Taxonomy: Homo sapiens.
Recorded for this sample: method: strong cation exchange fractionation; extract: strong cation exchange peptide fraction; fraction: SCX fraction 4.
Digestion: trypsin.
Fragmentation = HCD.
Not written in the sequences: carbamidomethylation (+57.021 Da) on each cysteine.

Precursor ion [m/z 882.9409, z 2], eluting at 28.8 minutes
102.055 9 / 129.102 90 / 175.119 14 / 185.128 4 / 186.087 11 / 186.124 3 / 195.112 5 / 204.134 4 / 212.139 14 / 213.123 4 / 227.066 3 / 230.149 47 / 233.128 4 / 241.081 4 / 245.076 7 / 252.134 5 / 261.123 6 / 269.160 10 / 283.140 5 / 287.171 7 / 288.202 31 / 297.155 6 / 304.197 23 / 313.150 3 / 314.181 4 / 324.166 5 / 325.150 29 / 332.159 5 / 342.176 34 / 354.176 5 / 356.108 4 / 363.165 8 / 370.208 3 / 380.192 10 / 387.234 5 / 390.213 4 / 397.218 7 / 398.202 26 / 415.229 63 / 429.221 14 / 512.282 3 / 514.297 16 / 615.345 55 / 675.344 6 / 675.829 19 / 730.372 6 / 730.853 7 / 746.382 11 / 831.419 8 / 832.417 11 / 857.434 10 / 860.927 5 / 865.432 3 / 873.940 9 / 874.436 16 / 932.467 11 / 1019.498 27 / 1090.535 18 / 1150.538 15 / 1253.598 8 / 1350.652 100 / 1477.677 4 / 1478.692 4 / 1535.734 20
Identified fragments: 175.119: y1 | 288.202: y2 | 514.297: y4 | 615.345: y5 | 730.372: y6 | 831.419: y7 | 932.467: y8 | 1019.498: y9 | 1090.535: y10 | 1253.598: y11 | 1350.652: y12 | 675.829: y12^2 | 1535.734: y14 | 832.417: y15^2 | 230.149: b2 | 287.171: b3 | 415.229: b4 | 512.282: b5 | 675.344: b6 | 746.382: b7 | 1150.538: b11 | 1477.677: b14 | 730.853: y13-18^2 | 212.139: b2-18 | 213.123: b2-17 | 269.160: b3-18 | 397.218: b4-18 | 398.202: b4-17 | 387.234: a4 | 873.940: p-18^2 | 186.087: int. GQ | 186.124: int. KG | 233.128: int. PY-28 | 261.123: int. PY | 283.140: int. GQP | 314.181: int. KGQ | 332.159: int. PYA | 102.055: imm(E) | 874.436: p-18^2 13C | 1478.692: b14 13C
Proposed sequence: TKGQPYASTTDTPELR
Estimated confidence: very high
Runners-up: -
Modified residues: none
Chemical formula: C75H121N21O28
Precursor mass error: -1.0 ppm
Intensity explained: 69%
Source protein: Nebulin (NEB, P20929)
Observed mass: 1763.867 Da
Stretches of unproven order: P13-E14